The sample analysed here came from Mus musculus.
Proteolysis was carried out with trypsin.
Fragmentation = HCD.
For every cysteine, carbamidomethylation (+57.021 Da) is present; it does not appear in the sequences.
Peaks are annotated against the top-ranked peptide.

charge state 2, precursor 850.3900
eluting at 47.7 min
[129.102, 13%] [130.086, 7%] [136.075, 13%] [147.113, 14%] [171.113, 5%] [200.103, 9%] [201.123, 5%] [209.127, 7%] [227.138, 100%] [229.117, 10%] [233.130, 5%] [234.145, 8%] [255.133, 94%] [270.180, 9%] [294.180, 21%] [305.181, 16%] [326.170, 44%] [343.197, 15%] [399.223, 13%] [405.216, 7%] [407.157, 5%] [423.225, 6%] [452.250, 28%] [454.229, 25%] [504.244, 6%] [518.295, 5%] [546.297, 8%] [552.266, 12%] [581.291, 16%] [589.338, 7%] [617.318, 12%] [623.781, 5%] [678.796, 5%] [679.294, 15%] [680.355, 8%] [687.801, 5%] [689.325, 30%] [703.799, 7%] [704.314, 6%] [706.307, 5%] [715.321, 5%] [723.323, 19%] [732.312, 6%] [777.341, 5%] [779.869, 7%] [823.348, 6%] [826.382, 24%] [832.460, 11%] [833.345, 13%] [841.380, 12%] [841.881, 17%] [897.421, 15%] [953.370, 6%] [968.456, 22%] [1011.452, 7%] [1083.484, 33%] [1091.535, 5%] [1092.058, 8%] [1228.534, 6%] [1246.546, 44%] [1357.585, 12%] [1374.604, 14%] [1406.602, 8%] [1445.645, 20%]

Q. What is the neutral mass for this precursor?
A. 1698.765 Da, obtained as 2 × (m/z − 1.00728).

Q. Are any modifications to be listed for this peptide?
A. Yes, record an acetaldehyde adduct on the N-terminus.

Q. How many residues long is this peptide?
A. Its length is 14 residues.

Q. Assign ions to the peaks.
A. 147.113 y1 +K, 294.180 y2 +F, 423.225 y3 +E, 552.266 y4 +E, 689.325 y5 +H, 826.382 y6 +H, 897.421 y7 +A, 968.456 y8 +A, 1083.484 y9 +D, 1246.546 y10 +Y, 623.781 y10(2+), 1374.604 y11 +Q, 687.801 y11(2+), 1445.645 y12 +A, 723.323 y12(2+), 779.869 y13(2+) +L, 255.133 b2 +(+26.02)-DL, 326.170 b3 +A, 454.229 b4 +Q, 732.312 b6 +YD, 1011.452 b9 +AAH, 1406.602 b12 +HEE, 703.799 b12(2+), 777.341 b13(2+) +F, 129.102 y1-H2O, 130.086 y1-NH3, 405.216 y3-H2O, 1228.534 y10-H2O, 1357.585 y11-NH3, 678.796 y11-H2O(2+), 679.294 y11-NH3(2+), 227.138 a2, 841.380 p-H2O(2+), 841.881 p-NH3(2+), 200.103 internal-AQ, 407.157 internal-QYD, 136.075 immonium Y

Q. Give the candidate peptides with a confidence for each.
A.
1. (+26.02)-DLAQYDAAHHEEFK	90%

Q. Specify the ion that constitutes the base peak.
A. The peak at m/z 227.138 is assigned to a2, which represents the first 2 residues (DL), charge 1+, minus CO.

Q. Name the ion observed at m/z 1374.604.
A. Identity of m/z 1374.604: y11 - the last 11 residues (QYDAAHHEEFK), charge 1+.

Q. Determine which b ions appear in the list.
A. b2, b3, b4, b6, b9, b12 and b13.